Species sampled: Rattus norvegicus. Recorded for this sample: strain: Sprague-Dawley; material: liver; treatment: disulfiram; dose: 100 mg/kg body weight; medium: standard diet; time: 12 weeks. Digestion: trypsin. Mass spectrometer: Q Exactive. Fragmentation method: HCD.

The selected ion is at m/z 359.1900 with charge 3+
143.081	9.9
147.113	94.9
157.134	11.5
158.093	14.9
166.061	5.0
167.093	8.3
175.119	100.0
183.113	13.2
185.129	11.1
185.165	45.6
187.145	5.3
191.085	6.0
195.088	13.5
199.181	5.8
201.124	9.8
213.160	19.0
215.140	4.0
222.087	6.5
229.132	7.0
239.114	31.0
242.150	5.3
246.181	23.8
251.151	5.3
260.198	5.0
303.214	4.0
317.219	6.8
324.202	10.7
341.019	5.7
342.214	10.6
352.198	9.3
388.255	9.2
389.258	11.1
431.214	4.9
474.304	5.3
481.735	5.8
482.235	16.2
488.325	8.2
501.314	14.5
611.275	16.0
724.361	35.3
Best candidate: ITHLEGSYR
Chance of being right: 99%
Elemental formula: C47H74N14O15 | Theoretical neutral mass: 1074.5458 Da | Share of listed intensity explained: 35% | Bonds covered: 6 of 8 | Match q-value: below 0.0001 | Taxon: Rattus norvegicus | Observed mass: 1074.548 Da
Identified fragments: 158.093: y1-NH3, 175.119: y1, 187.145: a2, 215.140: b2, 324.202: a3, 352.198: b3, 431.214: y7++, 481.735: y8++, 482.235: y4, 611.275: y5, 724.361: y6